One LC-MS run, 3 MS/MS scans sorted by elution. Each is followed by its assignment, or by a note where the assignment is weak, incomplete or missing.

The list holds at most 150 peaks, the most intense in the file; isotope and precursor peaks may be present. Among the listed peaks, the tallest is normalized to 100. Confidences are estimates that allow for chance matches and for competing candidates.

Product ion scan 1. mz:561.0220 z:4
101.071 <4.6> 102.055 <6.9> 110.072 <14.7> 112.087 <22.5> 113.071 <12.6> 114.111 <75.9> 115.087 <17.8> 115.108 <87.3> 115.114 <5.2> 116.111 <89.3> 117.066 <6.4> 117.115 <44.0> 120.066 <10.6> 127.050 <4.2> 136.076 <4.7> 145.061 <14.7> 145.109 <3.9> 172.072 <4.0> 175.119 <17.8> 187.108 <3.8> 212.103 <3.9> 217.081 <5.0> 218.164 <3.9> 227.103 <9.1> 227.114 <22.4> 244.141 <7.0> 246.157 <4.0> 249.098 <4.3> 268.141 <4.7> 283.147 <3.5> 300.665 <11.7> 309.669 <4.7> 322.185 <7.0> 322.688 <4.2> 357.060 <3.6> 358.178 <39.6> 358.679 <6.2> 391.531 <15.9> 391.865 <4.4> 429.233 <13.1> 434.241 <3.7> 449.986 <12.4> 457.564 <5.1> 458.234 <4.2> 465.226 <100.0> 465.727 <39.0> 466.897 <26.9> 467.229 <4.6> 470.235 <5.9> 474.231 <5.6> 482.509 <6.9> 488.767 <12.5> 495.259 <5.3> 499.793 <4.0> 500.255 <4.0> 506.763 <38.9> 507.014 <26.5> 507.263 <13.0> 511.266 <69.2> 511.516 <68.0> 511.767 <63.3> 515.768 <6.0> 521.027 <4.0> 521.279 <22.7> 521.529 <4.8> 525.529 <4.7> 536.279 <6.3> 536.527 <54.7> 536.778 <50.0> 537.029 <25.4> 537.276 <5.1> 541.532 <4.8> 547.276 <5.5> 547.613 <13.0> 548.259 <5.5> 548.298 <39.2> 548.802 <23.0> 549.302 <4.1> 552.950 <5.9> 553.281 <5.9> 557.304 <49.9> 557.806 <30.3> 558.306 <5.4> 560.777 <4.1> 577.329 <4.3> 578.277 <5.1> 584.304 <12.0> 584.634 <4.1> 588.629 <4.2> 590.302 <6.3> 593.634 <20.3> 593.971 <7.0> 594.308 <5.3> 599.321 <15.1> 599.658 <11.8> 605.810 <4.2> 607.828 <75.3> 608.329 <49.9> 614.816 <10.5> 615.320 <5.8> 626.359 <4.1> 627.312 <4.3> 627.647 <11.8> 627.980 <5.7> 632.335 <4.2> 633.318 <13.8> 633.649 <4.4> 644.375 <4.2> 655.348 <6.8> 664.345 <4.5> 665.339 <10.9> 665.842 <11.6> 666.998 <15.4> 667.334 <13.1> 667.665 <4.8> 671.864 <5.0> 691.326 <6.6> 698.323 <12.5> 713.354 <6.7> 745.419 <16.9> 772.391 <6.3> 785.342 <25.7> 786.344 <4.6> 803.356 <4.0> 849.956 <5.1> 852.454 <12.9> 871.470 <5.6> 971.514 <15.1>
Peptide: [iTRAQ4plex]-TES[Phospho]RDVDSRPEIQRLDT (0.65); else [iTRAQ4plex]-T[Phospho]ESRDVDSRPEIQRLDT (0.35)
Protein match: CKLF-like MARVEL transmembrane domain-containing protein 4 (Cmtm4, Q8CJ61)
Observed mass: 2240.059 Da
Fragment ions under the best match: Imm-Q at 101.071, y1-H2O at 102.055, Imm-R-NH3 at 112.087, reporter ion at 114.111, reporter ion at 115.108, reporter ion at 115.114, reporter ion at 116.111, reporter ion at 117.115, y1 at 120.066, intact tag at 145.109, y2-H2O at 217.081, a1 at 218.164, b1 at 246.157, b4-H3PO4^2 at 300.665, b5-H3PO4^2 at 358.178, b5-H3PO4^2 iso1 at 358.679, internal-VDSR at 458.234, b7-H3PO4^2 at 465.226, b7-H3PO4^2 iso1 at 465.727, internal-SRPE at 470.235, parent-H3PO4^4 at 536.527, parent-H3PO4^4 iso1 at 536.778, parent-H3PO4^4 iso2 at 537.029, parent-H3PO4^4 iso3 at 537.276, y10-NH3^2 at 599.321, y10^2 at 607.828, y10^2 iso1 at 608.329, y5 at 632.335, y11^2 at 665.339, y11^2 iso1 at 665.842, y6 at 745.419, y13^2 at 772.391, y8 at 971.514

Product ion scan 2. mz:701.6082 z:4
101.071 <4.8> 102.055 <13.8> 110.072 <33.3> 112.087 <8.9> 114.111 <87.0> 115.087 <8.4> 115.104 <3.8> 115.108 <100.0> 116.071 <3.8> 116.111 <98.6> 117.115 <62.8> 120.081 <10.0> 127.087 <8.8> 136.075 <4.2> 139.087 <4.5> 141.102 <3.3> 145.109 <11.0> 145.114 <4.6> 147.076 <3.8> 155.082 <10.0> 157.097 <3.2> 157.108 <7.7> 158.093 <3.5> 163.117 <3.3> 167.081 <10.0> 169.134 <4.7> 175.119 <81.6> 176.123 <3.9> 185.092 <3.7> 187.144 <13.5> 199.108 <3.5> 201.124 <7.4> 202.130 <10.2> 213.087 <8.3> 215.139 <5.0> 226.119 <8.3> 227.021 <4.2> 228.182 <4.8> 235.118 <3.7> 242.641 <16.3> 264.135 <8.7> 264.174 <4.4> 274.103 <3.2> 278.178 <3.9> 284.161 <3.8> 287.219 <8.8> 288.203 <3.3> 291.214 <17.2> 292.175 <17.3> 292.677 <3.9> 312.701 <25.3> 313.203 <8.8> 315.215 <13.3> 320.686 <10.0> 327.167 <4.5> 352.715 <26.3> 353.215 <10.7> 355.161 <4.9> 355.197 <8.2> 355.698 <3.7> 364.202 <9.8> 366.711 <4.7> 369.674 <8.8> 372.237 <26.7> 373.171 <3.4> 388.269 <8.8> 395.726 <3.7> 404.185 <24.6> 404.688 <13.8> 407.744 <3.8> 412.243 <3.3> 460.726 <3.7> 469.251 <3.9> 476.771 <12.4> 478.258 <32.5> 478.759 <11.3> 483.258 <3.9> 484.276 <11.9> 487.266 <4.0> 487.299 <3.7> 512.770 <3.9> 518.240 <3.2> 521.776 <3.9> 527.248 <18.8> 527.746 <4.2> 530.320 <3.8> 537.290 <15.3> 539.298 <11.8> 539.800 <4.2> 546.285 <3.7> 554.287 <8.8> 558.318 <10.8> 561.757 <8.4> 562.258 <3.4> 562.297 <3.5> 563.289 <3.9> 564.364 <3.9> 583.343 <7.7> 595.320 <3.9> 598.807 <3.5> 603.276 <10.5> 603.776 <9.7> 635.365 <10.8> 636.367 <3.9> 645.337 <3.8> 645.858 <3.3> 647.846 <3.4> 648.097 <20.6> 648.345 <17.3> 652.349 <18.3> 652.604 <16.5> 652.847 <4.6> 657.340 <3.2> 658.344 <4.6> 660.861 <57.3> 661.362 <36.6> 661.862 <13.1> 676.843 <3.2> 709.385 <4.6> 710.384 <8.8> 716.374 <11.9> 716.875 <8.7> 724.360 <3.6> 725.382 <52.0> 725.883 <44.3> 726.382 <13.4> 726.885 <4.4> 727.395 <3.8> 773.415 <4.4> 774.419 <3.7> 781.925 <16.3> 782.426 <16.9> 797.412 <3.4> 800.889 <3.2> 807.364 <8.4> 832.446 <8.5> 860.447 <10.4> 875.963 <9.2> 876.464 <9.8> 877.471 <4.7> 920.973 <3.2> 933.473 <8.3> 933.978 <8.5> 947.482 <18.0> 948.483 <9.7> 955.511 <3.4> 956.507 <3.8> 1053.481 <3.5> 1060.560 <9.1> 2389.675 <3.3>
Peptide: [iTRAQ4plex]-RNS[Phospho]VGSLDSTIEGSVISSPRPHQR (0.99)
Formula: C110[13C]3H192N38[15N]O42P
Monoisotopic mass: 2802.3896 Da
Backbone bonds with an ion: 11 of 23
Protein match: IQ motif and SEC7 domain-containing protein 2 (Iqsec2, Q5DU25)
Observed mass: 2802.404 Da
Fragment ions: Imm-Q at 101.071, Imm-E at 102.055, Imm-H at 110.072, Imm-R-NH3 at 112.087, reporter ion at 114.111, reporter ion at 115.104, reporter ion at 115.108, reporter ion at 116.111, reporter ion at 117.115, intact tag at 145.109, internal-VG at 157.097, y1-H2O at 157.108, y1-NH3 at 158.093, internal-SP-H2O at 167.081, y1 at 175.119, y1 iso1 at 176.123, internal-SP at 185.092, internal-TI-CO at 187.144, internal-SL at 201.124, internal-TI at 215.139, internal-PH at 235.118, b3-H3PO4^2 at 242.641, internal-EGS at 274.103, b4-H3PO4^2 at 292.175, b4-H3PO4^2 iso1 at 292.677, b5-H3PO4^2 at 320.686, b6-H3PO4^2 at 364.202, b5^2 at 369.674, internal-GSLD at 373.171, y6^2 at 395.726, b6-H2O^2 at 404.185, b6-H2O^2 iso1 at 404.688, b7-H2O^2 at 460.726, b8-H3PO4^2 at 478.258, b8-H3PO4^2 iso1 at 478.759, b3-H3PO4 at 484.276, b8-H2O^2 at 518.240, b9-H3PO4^2 at 521.776, b8^2 at 527.248, b8^2 iso1 at 527.746, y4 at 537.290, y9^2 at 539.298, y9^2 iso1 at 539.800, b9-H2O^2 at 561.757, b9-H2O^2 iso1 at 562.258, b4-H3PO4 at 583.343, y12-NH3^2 at 652.349, y12-NH3^2 iso1 at 652.847, y12^2 at 660.861, y12^2 iso1 at 661.362, y12^2 iso2 at 661.862, y13-H2O^2 at 716.374, y13-H2O^2 iso1 at 716.875, y13^2 at 725.382, y13^2 iso1 at 725.883, y13^2 iso2 at 726.382, y13^2 iso3 at 726.885, y6-NH3 at 773.415, y6-NH3 iso1 at 774.419, y14^2 at 781.925, y14^2 iso1 at 782.426, b6-H2O at 807.364, y15^2 at 832.446, y7-NH3 at 860.447, y16^2 at 875.963, y16^2 iso1 at 876.464, y17^2 at 933.473, y17^2 iso1 at 933.978, y8-NH3 at 947.482, y8-NH3 iso1 at 948.483, b8-H3PO4 at 955.511, b8-H3PO4 iso1 at 956.507, b8 at 1053.481, y9-NH3 at 1060.560

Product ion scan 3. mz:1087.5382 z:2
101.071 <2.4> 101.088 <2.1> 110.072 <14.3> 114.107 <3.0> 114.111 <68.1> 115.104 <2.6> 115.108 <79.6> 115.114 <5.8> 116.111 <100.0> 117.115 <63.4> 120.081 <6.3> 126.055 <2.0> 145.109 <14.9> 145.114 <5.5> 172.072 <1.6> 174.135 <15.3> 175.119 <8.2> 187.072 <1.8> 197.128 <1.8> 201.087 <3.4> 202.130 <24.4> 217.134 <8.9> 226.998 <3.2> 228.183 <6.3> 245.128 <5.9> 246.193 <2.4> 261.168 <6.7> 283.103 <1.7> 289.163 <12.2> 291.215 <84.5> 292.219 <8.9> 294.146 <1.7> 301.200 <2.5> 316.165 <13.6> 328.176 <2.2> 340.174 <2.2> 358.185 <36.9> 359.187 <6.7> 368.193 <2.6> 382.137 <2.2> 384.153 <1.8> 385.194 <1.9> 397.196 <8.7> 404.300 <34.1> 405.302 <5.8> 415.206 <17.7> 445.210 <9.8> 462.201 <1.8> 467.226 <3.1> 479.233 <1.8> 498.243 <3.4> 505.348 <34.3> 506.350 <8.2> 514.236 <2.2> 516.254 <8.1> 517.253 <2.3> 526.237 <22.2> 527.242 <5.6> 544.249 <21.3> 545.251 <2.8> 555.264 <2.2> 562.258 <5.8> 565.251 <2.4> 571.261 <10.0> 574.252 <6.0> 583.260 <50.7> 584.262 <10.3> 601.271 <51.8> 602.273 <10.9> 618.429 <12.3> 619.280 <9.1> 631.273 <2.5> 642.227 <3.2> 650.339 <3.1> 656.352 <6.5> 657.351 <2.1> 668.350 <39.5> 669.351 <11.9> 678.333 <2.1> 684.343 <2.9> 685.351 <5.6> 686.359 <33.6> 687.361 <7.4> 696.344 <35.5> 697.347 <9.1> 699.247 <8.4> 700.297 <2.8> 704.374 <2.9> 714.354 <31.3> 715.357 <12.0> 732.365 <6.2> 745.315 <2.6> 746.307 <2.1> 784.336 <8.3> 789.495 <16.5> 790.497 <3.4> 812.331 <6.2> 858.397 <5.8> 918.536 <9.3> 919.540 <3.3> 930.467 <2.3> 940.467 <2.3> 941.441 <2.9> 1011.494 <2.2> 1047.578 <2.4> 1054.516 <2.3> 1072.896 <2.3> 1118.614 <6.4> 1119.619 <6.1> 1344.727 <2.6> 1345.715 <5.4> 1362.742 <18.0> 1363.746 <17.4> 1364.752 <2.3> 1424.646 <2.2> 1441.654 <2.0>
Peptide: [iTRAQ4plex]-GSS[Phospho]GEGLPFAEEGNLTIK[iTRAQ4plex] (0.98)
Formula: C86[13C]6H149N22[15N]2O34P
Monoisotopic mass: 2173.0548 Da
Backbone bonds with an ion: 13 of 17
Protein match: Caskin-2 (Caskin2, Q8VHK1)
Observed mass: 2173.062 Da
Fragment ions: reporter ion at 114.107, reporter ion at 114.111, reporter ion at 115.104, reporter ion at 115.108, reporter ion at 115.114, reporter ion at 116.111, reporter ion at 117.115, Imm-F at 120.081, intact tag at 145.109, internal-GN at 172.072, a1 at 174.135, internal-GE at 187.072, internal-AE at 201.087, b1 at 202.130, internal-PF-CO at 217.134, internal-PF at 245.128, a2 at 261.168, b2 at 289.163, y1 at 291.215, y1 iso1 at 292.219, internal-PFA at 316.165, b3-H3PO4 at 358.185, b3-H3PO4 iso1 at 359.187, y2 at 404.300, y2 iso1 at 405.302, b4-H3PO4 at 415.206, internal-PFAE at 445.210, y3 at 505.348, y3 iso1 at 506.350, b5-H3PO4 at 544.249, b5-H3PO4 iso1 at 545.251, internal-PFAEE at 574.252, b6-H3PO4 at 601.271, b6-H3PO4 iso1 at 602.273, y4 at 618.429, internal-PFAEEG at 631.273, b5 at 642.227, b6 at 699.247, b7-H3PO4 at 714.354, b7-H3PO4 iso1 at 715.357, a7 at 784.336, y6 at 789.495, y6 iso1 at 790.497, b7 at 812.331, y7 at 918.536, y7 iso1 at 919.540, y8 at 1047.578, y9 at 1118.614, y9 iso1 at 1119.619, y11-H2O at 1344.727, y11-NH3 at 1345.715, y11 at 1362.742, y11 iso1 at 1363.746, y11 iso2 at 1364.752

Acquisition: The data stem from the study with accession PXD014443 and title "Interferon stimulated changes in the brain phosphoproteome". The material is from Mus musculus. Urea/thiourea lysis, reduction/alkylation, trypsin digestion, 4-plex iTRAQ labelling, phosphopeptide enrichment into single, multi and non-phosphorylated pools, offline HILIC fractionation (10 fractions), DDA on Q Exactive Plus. Conditions of this sample: material: primary astrocytes; extract: singly phosphorylated peptides; fraction: 2. Protease used: trypsin.